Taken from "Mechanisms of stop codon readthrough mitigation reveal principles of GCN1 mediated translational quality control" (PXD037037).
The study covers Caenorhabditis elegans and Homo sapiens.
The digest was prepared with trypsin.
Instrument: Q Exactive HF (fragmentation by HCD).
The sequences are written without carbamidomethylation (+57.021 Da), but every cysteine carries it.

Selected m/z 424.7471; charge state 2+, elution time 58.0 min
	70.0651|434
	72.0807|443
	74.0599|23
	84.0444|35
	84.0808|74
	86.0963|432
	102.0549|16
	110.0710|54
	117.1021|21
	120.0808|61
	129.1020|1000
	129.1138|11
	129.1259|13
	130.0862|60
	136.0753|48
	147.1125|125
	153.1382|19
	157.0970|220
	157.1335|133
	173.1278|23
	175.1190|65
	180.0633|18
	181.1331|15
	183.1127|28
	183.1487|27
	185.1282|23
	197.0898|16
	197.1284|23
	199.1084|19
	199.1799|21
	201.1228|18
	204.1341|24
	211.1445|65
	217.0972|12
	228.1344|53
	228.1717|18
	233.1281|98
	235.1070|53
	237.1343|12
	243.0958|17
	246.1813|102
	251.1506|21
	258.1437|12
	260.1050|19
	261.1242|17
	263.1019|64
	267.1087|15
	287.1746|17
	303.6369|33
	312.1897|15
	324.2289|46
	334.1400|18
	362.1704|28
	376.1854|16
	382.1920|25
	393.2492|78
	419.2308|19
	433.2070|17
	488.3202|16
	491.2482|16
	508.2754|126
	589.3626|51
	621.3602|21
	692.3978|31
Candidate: GVAIN(deam)FVK (near certain)
Modified residues: deamidation on N5 | Formula: C40H65N9O11 | Precursor mass error: -0.8 ppm | Intensity explained: 68% | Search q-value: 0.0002 | Observed mass: 847.480 Da
Fragment annotation: 72.08 [immonium V]; 84.08 [immonium K-17]; 86.10 [immonium L/I]; 120.08 [immonium F]; 129.10 [a2]; 130.09 [y1-17]; 147.11 [y1]; 157.10 [b2]; 157.13 [internal AI-28]; 185.13 [internal AI]; 228.13 [b3]; 228.17 [y2-18]; 235.11 [internal N(deam)F-28]; 246.18 [y2]; 263.10 [internal N(deam)F]; 362.17 [internal N(deam)FV]; 376.19 [internal IN(deam)F]; 393.25 [y3]; 491.25 [y4-17]; 508.28 [y4]; 621.36 [y5]; 692.40 [y6]